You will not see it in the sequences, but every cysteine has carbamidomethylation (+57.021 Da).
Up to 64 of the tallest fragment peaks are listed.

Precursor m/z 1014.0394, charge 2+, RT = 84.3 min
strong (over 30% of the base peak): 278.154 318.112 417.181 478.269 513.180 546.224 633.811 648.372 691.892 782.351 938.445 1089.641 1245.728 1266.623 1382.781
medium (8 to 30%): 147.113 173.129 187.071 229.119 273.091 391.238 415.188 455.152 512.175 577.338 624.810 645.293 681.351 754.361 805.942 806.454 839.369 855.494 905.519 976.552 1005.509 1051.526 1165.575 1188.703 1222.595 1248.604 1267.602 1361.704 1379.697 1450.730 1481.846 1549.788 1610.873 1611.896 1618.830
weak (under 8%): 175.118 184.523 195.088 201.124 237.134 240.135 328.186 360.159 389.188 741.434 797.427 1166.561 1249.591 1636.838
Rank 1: DAMVEVHGVLNTIAVSLMK
Estimated probability: 99%
Modifications: none
Formula: C88H151N23O27S2
Calculated mass: 2026.0591 Da
Cleavages seen: 17 of 18
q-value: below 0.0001
Precursor neutral mass: 2026.064 Da
Stretches of unproven order: D1-A2
What each peak is:
* 147.113 = y1
* 278.154 = y2
* 391.238 = y3
* 478.269 = y4
* 577.338 = y5
* 648.372 = y6
* 976.552 = y9
* 1089.641 = y10
* 1188.703 = y11
* 1245.728 = y12
* 1382.781 = y13
* 691.892 = y13²⁺
* 1481.846 = y14
* 741.434 = y14²⁺
* 1610.873 = y15
* 805.942 = y15²⁺
* 855.494 = y16²⁺
* 187.071 = b2
* 318.112 = b3
* 417.181 = b4
* 546.224 = b5
* 645.293 = b6
* 782.351 = b7
* 839.369 = b8
* 938.445 = b9
* 1051.526 = b10
* 1165.575 = b11
* 1266.623 = b12
* 633.811 = b12²⁺
* 1379.697 = b13
* 1450.730 = b14
* 1549.788 = b15
* 1636.838 = b16
* 797.427 = y15-NH3²⁺
* 1248.604 = b12-H2O
* 1249.591 = b12-NH3
* 624.810 = b12-H2O²⁺
* 1361.704 = b13-H2O
* 681.351 = b13-H2O²⁺
* 1618.830 = b16-H2O
* 389.188 = a4
* 173.129 = internal-SL-CO
* 195.088 = internal-HG
* 201.124 = internal-SL
* 229.119 = internal-VE
* 237.134 = internal-VH
* 328.186 = internal-VEV
* 360.159 = internal-MVE

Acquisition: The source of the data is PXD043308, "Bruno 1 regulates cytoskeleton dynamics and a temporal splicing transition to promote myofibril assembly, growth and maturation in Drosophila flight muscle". Taxonomy: Drosophila melanogaster. Experimental condition: material: flight muscle. The protease used was trypsin. Fragmentation by HCD; spectra measured on Q Exactive HF.